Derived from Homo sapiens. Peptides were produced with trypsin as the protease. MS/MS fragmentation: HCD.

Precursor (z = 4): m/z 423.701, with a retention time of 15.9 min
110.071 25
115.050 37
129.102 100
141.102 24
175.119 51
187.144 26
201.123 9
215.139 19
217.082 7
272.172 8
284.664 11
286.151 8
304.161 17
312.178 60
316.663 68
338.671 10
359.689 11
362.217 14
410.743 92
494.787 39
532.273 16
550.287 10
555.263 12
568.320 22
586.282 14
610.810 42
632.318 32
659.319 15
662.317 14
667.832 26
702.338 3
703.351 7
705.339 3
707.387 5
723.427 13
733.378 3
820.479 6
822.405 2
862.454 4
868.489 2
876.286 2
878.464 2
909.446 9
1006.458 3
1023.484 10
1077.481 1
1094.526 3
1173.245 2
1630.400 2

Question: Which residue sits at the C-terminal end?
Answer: Arginine, symbol R.

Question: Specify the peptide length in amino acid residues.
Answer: The peptide is 16 residues long.

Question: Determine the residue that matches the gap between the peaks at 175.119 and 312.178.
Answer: The distance between the peaks is 137.059, which fits the residue mass of histidine (H), 137.059.

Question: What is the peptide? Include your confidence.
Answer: GGGDANSDRPPLQDHR, probability 0.99

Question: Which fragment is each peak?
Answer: H immonium at 110.071; b2 at 115.050; y1 at 175.119; y2 at 312.178; y4 at 555.263; y10(2+) at 610.810; y11-NH3(2+) at 659.319; y11(2+) at 667.832; y12(2+) at 703.351; y7 at 862.454

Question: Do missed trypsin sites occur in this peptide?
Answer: The peptide contains none.

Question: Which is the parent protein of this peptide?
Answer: RNA polymerase II-associated protein 1 (RPAP1, Q9BWH6), residues 39 to 54.

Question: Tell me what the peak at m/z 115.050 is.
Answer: The ion observed at m/z 115.050 is b2. It represents the first 2 residues (GG), charge 1+.